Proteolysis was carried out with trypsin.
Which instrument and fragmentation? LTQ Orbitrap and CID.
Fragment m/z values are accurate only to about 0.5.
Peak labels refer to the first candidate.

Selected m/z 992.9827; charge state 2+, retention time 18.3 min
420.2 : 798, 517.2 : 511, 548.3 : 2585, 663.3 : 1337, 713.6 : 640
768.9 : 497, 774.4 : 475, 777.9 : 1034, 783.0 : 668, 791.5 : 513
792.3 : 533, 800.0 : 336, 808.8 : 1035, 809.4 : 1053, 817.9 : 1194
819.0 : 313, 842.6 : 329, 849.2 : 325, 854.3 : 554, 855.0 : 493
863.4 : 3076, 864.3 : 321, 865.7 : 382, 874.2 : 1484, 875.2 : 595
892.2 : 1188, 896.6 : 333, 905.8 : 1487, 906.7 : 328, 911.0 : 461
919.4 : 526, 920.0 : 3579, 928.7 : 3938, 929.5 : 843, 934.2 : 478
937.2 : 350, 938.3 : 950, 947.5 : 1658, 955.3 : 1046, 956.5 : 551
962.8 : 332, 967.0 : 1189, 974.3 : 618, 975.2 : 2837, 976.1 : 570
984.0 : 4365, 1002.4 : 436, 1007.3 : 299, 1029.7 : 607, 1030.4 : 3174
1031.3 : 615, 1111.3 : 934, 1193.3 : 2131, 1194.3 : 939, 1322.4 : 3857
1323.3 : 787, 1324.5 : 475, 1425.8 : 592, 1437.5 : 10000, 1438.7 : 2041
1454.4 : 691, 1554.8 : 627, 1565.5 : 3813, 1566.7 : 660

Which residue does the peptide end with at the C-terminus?
K, that is, lysine.

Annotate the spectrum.
- 420.2: y3
- 548.3: y4
- 663.3: y5
- 777.9: y13++
- 792.3: y6
- 863.4: b15++
- 874.2: b8
- 875.2: b8 isotope
- 892.2: y15++
- 920.0: b16++
- 938.3: y7-NH3
- 955.3: y7
- 956.5: y7 isotope
- 984.0: prec-H2O++
- 1002.4: a10
- 1030.4: b10
- 1031.3: b10 isotope
- 1111.3: y9
- 1193.3: b11
- 1194.3: b11 isotope
- 1322.4: b12
- 1323.3: b12 isotope
- 1437.5: b13
- 1438.7: b13 isotope
- 1565.5: b14
- 1566.7: b14 isotope

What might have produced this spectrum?
MAVEETGRGVYEDKC[Carbamidomethyl]IK (prob. 0.99)

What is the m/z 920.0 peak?
That peak, m/z 920.0, is b16++: the first 16 residues (MAVEETGRGVYEDKCI), charge 2+.

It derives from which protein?
Aldehyde-alcohol dehydrogenase (C8U37_1337, A0A2T5I843), residues 64 to 80.